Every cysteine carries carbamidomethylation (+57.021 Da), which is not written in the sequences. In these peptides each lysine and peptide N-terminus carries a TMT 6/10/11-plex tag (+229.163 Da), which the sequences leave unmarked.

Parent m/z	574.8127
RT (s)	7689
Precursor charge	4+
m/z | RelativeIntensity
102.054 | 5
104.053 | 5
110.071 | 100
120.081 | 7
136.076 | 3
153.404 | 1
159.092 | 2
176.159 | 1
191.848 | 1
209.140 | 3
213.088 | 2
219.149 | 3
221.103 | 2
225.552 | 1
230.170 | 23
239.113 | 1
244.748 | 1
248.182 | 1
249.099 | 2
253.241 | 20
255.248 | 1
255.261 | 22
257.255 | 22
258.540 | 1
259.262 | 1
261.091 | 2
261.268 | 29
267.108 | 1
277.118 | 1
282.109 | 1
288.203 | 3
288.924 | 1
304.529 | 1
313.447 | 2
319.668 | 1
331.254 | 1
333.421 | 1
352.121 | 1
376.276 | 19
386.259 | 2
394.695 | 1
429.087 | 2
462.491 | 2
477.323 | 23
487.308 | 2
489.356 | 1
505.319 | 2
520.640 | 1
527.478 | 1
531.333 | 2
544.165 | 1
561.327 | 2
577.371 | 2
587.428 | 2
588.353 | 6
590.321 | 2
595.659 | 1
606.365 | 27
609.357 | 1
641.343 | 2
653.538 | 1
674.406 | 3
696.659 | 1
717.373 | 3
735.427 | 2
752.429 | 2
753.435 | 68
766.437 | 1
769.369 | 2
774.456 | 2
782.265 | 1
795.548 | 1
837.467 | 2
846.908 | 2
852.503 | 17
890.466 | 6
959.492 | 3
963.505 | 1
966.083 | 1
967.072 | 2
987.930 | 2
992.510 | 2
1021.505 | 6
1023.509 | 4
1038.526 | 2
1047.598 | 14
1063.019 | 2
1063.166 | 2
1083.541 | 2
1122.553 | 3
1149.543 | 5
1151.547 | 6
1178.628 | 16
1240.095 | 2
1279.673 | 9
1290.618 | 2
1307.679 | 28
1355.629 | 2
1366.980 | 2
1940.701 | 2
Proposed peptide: KMEAEMEHVFETK, 99%
Monoisotopic mass: 2295.2212 Da
Error: +0.2 ppm
Backbone bonds with an ion: 9 of 12
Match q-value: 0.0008
Protein match: Septin 7 (MGAL_10B012631, A0A8B6EAT0)
Protein positions: 496-508
Residues the ladder does not order: M2-E5
Peak assignments:
| m/z | ion |
|---|---|
| 376.28 | y1 |
| 477.32 | y2 |
| 606.37 | y3 |
| 753.44 | y4 |
| 852.50 | y5 |
| 587.43 | b1 |
| 1047.60 | b5 |
| 1178.63 | b6 |
| 1307.68 | b7 |
| 588.35 | y3-H2O |
| 735.43 | y4-H2O |
| 1279.67 | a7 |
| 239.11 | int. EH-CO |
| 249.10 | int. EH-H2O |
| 261.09 | int. ME |
| 267.11 | int. EH |
| 277.12 | int. FE |
| 102.05 | imm E |
| 104.05 | imm M |
| 110.07 | imm H |
| 120.08 | imm F |
| 230.17 | intact tag |

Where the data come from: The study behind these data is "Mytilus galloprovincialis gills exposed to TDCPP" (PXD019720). Sample: Mytilus galloprovincialis. Recorded for this sample: run type: fraction series; material: gills; mixed conditions: control, solvent control (acetone) and TDCPP 10 µg/L at 7 and 28 days; extract: high pH reversed-phase peptide fraction; fraction: fraction 4. Protease: trypsin. The mass spectrometer was LTQ Orbitrap Elite.